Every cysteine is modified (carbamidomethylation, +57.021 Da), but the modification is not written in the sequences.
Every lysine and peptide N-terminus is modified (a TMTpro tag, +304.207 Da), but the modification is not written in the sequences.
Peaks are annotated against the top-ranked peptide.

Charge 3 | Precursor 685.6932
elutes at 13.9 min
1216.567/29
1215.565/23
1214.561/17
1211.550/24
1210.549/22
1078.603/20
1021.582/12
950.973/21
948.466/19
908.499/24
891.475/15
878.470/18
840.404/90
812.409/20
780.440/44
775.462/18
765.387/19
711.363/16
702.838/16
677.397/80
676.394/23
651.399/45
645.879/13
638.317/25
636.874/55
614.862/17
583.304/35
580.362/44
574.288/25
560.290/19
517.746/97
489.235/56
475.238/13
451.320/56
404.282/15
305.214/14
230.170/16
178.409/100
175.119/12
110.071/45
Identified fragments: immonium H 110.07, tag ion 305.21, y1 451.32, b6^2+ 489.24, b7^2+ 517.75, b8^2+ 574.29, y2 580.36, b2 583.30, b9^2+ 638.32, y3 651.40, b10^2+ 702.84, b4 711.36, y4 780.44, a5 812.41, b5 840.40, y5-NH3 891.48, y5 908.50, y6 1021.58, y7 1078.60
Peptide candidates:
- YDAGEHGLQEAEK | almost certain
Elemental formula: C77[13C]14H141N19[15N]4O30
Mass error: +0.6 ppm
Bond coverage: 10 of 12
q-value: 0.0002
Species: Homo sapiens
Measured neutral mass: 2054.058 Da

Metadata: Source species: Homo sapiens. Conditions of this sample: strain: HCT116; material: cell lysate; extract: soluble fraction after 48-58 °C heat gradient; multiplexed treatments: water control, O-acetyl-ADP-ribose, ADP-ribose, nicotinamide, NAD, AMP (1 mM each). The digestion used trypsin. Acquisition: HCD on Orbitrap Fusion Lumos.